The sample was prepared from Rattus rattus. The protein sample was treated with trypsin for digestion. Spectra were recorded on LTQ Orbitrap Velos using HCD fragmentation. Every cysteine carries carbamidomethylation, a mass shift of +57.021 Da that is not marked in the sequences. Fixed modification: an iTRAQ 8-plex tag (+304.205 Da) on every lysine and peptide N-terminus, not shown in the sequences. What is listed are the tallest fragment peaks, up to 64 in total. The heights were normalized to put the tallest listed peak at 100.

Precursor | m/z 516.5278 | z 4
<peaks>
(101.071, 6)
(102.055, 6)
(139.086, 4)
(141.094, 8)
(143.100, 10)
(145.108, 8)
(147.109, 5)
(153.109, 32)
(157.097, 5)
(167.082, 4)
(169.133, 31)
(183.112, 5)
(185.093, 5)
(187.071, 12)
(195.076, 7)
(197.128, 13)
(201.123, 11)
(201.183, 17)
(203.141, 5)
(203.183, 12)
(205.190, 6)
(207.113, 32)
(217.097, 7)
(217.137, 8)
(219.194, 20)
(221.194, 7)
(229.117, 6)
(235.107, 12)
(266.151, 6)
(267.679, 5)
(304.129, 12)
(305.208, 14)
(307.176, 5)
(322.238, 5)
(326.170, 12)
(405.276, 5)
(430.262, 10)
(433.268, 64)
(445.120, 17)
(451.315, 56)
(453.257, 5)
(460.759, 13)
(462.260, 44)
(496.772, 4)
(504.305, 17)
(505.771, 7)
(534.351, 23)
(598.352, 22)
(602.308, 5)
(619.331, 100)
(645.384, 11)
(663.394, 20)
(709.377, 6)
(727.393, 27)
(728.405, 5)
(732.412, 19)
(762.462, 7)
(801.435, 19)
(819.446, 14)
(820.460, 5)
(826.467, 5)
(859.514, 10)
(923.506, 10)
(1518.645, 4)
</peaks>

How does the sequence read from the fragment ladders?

For precursor m/z 516.5278 and charge 4+: neutral mass 2062.082 Da.

y series, read from the C-terminus, beginning at water plus a proton (19.018):
y1 451.315: +432.297 = K(+304.21)
y2 598.352: +147.037 = M(+15.99)
y3 727.393: +129.041 = E
y4 826.467: +99.074 = V
y5 923.506: +97.039 = P
Delta (MH+ - last y): 1139.58 = a stretch of undetermined residues

b ions, from the N-terminus, starting at a proton (1.007):
b1 433.268: +432.261 = Q with the terminal +304.21
b2 504.305: +71.037 = A
b3 619.331: +115.026 = D
b4 732.412: +113.081 = L/I
b5 819.446: +87.034 = S

Across the two ladders, b 819.446 to the complement of y 923.506: 321.14 = a stretch of undetermined residues

So far the sequence reads QADLS[gap 321.14]PVEM(ox)K, with masses in place of the unread parts. Read L as L or I.

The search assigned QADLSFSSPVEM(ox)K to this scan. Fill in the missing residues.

321.14 Da is FSS, whose residues add up to 321.132.
The peptide's calculated mass is 2062.087 Da.

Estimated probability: 99%
Peaks accounted for: 101.07 = imm. Q, 102.06 = imm. E, 157.10 = SP-28 internal, 167.08 = SP-18 internal, 169.13 = PV-28 internal, 183.11 = LS-18 internal, 185.09 = SP internal, 187.07 = AD internal, 197.13 = PV internal, 201.12 = LS internal, 207.11 = SF-28 internal, 217.10 = SF-18 internal, 229.12 = DL internal, 235.11 = SF internal, 305.21 = tag ion, 326.17 = PVE internal, 405.28 = a1, 430.26 = y5-64^2+, 433.27 = b1, 451.32 = y1, 453.26 = y5-18^2+, 462.26 = y5^2+, 496.77 = y6-18^2+, 504.31 = b2, 505.77 = y6^2+, 534.35 = y2-64, 598.35 = y2, 602.31 = b3-17, 619.33 = b3, 663.39 = y3-64, 709.38 = y3-18, 727.39 = y3, 728.41 = y3 isotope, 732.41 = b4, 762.46 = y4-64, 801.44 = b5-18, 819.45 = b5, 820.46 = b5 isotope, 826.47 = y4, 859.51 = y5-64, 923.51 = y5